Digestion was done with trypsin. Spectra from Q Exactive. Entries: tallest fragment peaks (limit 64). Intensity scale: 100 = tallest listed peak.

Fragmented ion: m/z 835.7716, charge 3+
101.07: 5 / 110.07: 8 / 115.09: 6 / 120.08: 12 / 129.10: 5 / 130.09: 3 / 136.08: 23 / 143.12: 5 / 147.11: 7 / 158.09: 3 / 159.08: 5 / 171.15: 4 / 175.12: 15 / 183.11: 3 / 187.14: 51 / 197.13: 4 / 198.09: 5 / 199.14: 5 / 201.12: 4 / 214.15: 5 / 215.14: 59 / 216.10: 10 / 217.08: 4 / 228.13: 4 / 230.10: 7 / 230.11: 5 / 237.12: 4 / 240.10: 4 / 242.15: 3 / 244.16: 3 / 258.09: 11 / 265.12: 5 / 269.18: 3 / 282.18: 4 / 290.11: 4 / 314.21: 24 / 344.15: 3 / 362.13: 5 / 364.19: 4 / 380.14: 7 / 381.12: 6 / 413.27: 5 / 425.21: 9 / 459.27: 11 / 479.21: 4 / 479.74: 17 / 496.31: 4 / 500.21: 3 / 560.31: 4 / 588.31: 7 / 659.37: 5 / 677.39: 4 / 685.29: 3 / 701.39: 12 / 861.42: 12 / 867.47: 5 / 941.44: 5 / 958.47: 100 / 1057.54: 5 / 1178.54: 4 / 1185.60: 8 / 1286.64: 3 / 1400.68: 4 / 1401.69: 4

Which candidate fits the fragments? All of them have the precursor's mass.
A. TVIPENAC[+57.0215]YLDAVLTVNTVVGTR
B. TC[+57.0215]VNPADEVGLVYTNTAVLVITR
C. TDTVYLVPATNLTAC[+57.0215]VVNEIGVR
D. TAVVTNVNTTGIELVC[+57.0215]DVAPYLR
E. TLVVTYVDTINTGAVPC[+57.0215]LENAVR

Pick E, TLVVTYVDTINTGAVPC[+57.0215]LENAVR. Series b and y, matched ions: 3 for A, 1 for B, 2 for C, 1 for D and 15 for E.

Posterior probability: 99%
What each peak is: {"imm(Y)": 136.08, "y1-NH3": 158.09, "int TG": 159.08, "int VV-CO": 171.15, "y1": 175.12, "int VT-H2O": 183.11, "a2": 187.14, "b2-H2O": 197.13, "int NT-H2O": 198.09, "int VV": 199.14, "int VT": 201.12, "b2": 215.14, "int NT": 216.10, "int DT": 217.08, "int IN": 228.13, "int PC[+57.0215]-CO": 230.10, "int TGA": 230.11, "int TY-CO": 237.12, "int PC[+57.0215]": 258.09, "int TY": 265.12, "b3": 314.21, "int NTGA": 344.15, "int VTY": 364.19, "b4": 413.27, "y4": 459.27, "int TYVD": 479.21, "y8++": 479.74, "b5-H2O": 496.31, "int PC[+57.0215]LE": 500.21, "y5": 588.31, "b6-H2O": 659.37, "b6": 677.39, "int PC[+57.0215]LENA": 685.29, "y6": 701.39, "y7": 861.42, "y8-NH3": 941.44, "y8": 958.47, "y9": 1057.54, "y11": 1185.60, "y12": 1286.64, "y13": 1400.68, "y13 iso1": 1401.69}